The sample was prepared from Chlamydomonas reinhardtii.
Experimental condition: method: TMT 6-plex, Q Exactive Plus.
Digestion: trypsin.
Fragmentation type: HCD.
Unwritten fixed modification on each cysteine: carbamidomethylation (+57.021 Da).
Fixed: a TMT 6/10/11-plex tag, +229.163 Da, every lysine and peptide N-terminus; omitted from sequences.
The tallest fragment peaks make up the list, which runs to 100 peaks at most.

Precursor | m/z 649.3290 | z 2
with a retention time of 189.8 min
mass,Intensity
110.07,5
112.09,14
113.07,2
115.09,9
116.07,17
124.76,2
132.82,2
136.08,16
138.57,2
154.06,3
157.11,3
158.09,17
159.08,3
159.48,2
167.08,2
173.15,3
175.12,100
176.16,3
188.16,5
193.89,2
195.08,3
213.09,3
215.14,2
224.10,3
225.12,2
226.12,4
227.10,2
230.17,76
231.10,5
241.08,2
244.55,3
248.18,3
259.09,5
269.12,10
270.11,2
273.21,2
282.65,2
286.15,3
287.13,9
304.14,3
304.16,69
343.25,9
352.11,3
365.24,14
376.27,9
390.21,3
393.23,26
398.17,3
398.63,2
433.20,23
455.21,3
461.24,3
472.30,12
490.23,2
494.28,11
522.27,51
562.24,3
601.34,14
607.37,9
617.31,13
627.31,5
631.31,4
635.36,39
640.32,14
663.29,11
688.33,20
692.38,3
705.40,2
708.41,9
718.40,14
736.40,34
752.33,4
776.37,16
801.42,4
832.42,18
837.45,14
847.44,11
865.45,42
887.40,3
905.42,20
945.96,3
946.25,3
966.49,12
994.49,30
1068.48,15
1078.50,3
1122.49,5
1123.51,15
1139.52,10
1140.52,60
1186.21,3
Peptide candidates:
  YELTEEER | 0.99
Modified residues: only the fixed ones
Intensity explained: 67%
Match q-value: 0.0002
Stretches of unproven order: none
Ions assigned: 112.09: imm. R-NH3; 136.08: imm. Y; 157.11: y1-H2O; 158.09: y1-NH3; 175.12: y1; 213.09: int TE-H2O; 215.14: int LT; 230.17: intact tag; 231.10: int TE; 241.08: int EE-H2O; 259.09: int EE; 286.15: y2-H2O; 287.13: y2-NH3; 304.16: y2; 365.24: a1; 393.23: b1; 433.20: y3; 494.28: a2; 522.27: b2; 562.24: y4; 607.37: a3; 635.36: b3; 640.32: parent-H2O(2+); 663.29: y5; 708.41: a4; 718.40: b4-H2O; 736.40: b4; 776.37: y6; 837.45: a5; 847.44: b5-H2O; 865.45: b5; 887.40: y7-H2O; 905.42: y7; 966.49: a6; 994.49: b6